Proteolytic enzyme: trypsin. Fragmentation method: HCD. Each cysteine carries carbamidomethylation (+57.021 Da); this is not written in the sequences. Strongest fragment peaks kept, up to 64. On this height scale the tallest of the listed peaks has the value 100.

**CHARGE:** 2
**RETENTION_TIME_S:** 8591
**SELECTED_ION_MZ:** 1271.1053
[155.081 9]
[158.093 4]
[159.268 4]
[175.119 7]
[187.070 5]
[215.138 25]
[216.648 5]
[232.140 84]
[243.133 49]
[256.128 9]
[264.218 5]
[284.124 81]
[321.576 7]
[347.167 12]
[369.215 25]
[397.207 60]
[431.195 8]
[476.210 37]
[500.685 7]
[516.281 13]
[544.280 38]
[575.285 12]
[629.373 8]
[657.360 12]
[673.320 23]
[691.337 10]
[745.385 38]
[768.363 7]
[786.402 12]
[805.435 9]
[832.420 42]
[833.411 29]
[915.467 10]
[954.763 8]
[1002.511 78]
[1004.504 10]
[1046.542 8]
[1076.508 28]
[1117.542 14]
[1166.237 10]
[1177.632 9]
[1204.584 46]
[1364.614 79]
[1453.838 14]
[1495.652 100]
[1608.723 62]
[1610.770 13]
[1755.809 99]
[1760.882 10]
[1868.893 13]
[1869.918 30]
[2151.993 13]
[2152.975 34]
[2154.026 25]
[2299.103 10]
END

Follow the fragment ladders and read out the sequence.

The neutral mass calculated from the precursor m/z 1271.1053 and charge 2+ is 2540.196 Da.

y series from the C-terminal end, starting value H2O + H+ (19.018):
y1 175.119: +156.101 = R
y2 232.140: +57.021 = G
y3 347.167: +115.027 = D
y4 476.210: +129.043 = E
y5 575.285: +99.075 = V
y7 745.385: +170.100 = a gap consistent with A + V, or G + L/I
y8 832.420: +87.035 = S
y10 1002.511: +170.091 = a gap consistent with A + V, or G + L/I
y11 1117.542: +115.031 = D
y12 1204.584: +87.042 = S
y13 1364.614: +160.030 = C(+57.02)
y14 1495.652: +131.038 = M
y15 1608.723: +113.071 = L/I
y16 1755.809: +147.086 = F
y17 1868.893: +113.084 = L/I
y 2151.993: +283.100 = an unread stretch
Final y -> MH+: 389.21 = an unread stretch

The b series is read from the N-terminus and starts from a proton (1.007):
b2 243.133: +242.126 = a gap consistent with E + L/I, or K + N
b 544.280: +301.147 = an unread stretch
b 673.320: +129.040 = E
b 786.402: +113.082 = L/I
b 1046.542: +260.140 = a gap consistent with F + L/I

Between the cleavages of b 243.133 and y 2151.993, by the precursor mass: 147.08 = F
Between the cleavages of b 544.280 and y 2151.993, by the precursor mass: 154.06 = a gap consistent with G + P

Putting the steps together: (242.126 Da)F(154.06 Da)ELFLMCSD(170.091 Da)S(170.100 Da)VEDGR. This is not a full sequence. Each L may be isoleucine.

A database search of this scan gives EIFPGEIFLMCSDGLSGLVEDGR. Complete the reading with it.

242.126 Da is EI, whose residues add up to 242.127.
154.06 Da is PG, whose residues add up to 154.074.
170.091 Da is GL, whose residues add up to 170.106.
170.100 Da is GL, whose residues add up to 170.106.
Peptide mass: 2540.193 Da (calculated).

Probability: 99%
Explained peaks: 175.119 -> y_1 | 232.140 -> y_2 | 347.167 -> y_3 | 476.210 -> y_4 | 575.285 -> y_5 | 745.385 -> y_7 | 832.420 -> y_8 | 1002.511 -> y_10 | 1117.542 -> y_11 | 1204.584 -> y_12 | 1364.614 -> y_13 | 1495.652 -> y_14 | 1608.723 -> y_15 | 1755.809 -> y_16 | 1868.893 -> y_17 | 2151.993 -> y_20 | 1076.508 -> y_20++ | 2299.103 -> y_21 | 243.133 -> b_2 | 544.280 -> b_5 | 673.320 -> b_6 | 786.402 -> b_7 | 1046.542 -> b_9 | 158.093 -> y_1-NH3 | 915.467 -> b_8-H2O | 215.138 -> a_2 | 516.281 -> a_5 | 155.081 -> int(PG) | 187.070 -> int(GE) | 284.124 -> int(PGE) | 397.207 -> int(PGEI) | 431.195 -> int(FPGE) | 657.360 -> int(PGEIFL)